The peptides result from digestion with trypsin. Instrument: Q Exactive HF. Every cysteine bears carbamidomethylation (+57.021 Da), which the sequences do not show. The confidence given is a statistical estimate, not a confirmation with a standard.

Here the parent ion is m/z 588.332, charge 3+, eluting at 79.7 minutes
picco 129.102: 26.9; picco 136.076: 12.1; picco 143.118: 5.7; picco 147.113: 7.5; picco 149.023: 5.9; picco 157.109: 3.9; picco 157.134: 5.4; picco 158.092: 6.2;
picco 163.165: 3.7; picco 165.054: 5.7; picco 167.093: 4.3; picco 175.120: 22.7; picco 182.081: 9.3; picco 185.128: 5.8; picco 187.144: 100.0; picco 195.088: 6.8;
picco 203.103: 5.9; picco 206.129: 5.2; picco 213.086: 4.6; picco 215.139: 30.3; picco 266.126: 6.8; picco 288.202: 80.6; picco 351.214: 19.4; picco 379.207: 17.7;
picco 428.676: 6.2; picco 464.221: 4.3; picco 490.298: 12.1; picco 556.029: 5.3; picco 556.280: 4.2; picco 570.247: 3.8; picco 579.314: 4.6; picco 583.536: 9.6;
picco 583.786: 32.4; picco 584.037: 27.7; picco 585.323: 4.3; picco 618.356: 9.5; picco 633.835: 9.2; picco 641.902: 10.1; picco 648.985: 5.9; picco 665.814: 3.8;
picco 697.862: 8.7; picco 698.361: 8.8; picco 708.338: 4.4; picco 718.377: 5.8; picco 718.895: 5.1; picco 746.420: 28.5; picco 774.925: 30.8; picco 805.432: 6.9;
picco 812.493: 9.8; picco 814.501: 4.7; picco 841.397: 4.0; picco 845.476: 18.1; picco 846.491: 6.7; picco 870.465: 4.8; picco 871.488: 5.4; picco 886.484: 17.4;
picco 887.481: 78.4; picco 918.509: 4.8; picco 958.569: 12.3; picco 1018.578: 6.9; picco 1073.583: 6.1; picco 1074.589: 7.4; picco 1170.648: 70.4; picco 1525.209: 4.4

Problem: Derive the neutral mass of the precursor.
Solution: 1761.974 Da, which is the difference m/z − 1.00728 multiplied by 3.

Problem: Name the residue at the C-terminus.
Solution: Residue: arginine (R).

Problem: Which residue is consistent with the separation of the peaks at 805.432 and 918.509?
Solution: A gap of 113.077 fits leucine or isoleucine (L/I), residue mass 113.084.

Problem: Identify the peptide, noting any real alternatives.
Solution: TLLAGHPDIVGAQTLTR
Estimated probability: 0.99

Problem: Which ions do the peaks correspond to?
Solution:
y1-18 157.109
int. LA-28 157.134
y1-17 158.092
int. GH-28 167.093
y1 175.120
int. LA 185.128
a2 187.144
int. GH 195.088
int. PD 213.086
b2 215.139
int. AGH 266.126
int. LAGH 379.207
y4 490.298
y5 618.356
y14(2+) 718.377
y7 746.420
y15(2+) 774.925
b8 805.432
y8 845.476
b9 918.509
y9 958.569
y10 1073.583
b11 1074.589
y11 1170.648

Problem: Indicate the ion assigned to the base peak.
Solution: The peak at m/z 187.144 belongs to a2, i.e. the first 2 residues (TL), charge 1+, minus CO.